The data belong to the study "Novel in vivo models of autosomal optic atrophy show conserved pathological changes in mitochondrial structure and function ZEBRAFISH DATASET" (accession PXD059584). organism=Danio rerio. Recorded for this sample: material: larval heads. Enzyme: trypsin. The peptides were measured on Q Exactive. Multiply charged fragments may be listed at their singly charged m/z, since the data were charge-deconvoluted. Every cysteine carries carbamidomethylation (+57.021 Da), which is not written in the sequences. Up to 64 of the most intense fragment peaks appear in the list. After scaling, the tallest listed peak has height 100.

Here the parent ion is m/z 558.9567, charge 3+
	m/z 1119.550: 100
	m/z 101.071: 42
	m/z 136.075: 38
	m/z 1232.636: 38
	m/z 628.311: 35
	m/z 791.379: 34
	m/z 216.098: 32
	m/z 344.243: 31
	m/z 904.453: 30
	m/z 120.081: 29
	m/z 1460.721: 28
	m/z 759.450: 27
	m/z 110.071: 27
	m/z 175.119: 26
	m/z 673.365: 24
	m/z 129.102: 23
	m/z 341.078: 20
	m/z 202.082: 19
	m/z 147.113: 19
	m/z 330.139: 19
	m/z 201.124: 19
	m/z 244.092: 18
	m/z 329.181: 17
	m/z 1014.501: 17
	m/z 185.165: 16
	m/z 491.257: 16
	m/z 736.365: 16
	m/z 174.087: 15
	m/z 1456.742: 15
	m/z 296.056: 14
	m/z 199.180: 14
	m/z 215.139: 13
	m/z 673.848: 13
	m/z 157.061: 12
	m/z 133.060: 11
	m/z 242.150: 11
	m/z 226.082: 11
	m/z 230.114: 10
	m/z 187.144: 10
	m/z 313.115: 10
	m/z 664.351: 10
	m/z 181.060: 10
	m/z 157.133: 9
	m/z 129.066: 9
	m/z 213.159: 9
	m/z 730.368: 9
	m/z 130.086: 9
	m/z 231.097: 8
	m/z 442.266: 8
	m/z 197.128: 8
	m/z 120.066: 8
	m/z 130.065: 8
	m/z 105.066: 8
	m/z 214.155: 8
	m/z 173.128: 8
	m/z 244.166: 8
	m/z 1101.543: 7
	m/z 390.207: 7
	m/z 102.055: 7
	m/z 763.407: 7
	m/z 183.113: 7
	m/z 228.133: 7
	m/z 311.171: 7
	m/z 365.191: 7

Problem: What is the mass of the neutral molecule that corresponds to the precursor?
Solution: Multiplying (m/z − 1.00728) by 3 gives a neutral mass of 1673.848 Da.

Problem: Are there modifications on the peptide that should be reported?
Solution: No, none.

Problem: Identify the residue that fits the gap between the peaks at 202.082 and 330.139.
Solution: Observed difference: 128.057. Matching residue: glutamine (Q). Residue mass: 128.059.

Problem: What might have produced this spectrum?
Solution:
  NSQLLSQLYHTQSR [very high]

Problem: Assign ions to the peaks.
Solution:
1119.550 → y9
101.071 → Imm-Q
136.075 → Imm-Y
1232.636 → y10
628.311 → y5
791.379 → y6
216.098 → internal-SQ
904.453 → y7
110.071 → Imm-H
175.119 → y1
673.365 → y11(2+)
202.082 → b2
330.139 → b3
201.124 → internal-LS
329.181 → internal-SQL
1014.501 → y8-18
491.257 → y4
174.087 → a2
1456.742 → y12-17
242.150 → internal-QL
230.114 → internal-TQ
313.115 → b3-17
664.351 → y11-18(2+)
442.266 → internal-SQLL
214.155 → internal-QL-28
173.128 → internal-LS-28
1101.543 → y9-18
390.207 → y3
183.113 → internal-LS-18
311.171 → internal-SQL-18

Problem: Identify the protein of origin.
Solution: ELAV-like protein (elavl1b, A0A2R8QTX4), residues 228 to 241.

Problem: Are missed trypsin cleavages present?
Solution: None were missed.

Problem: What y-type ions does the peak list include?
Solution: y1, y3, y4, y5, y6, y7, y9, y10 and y11.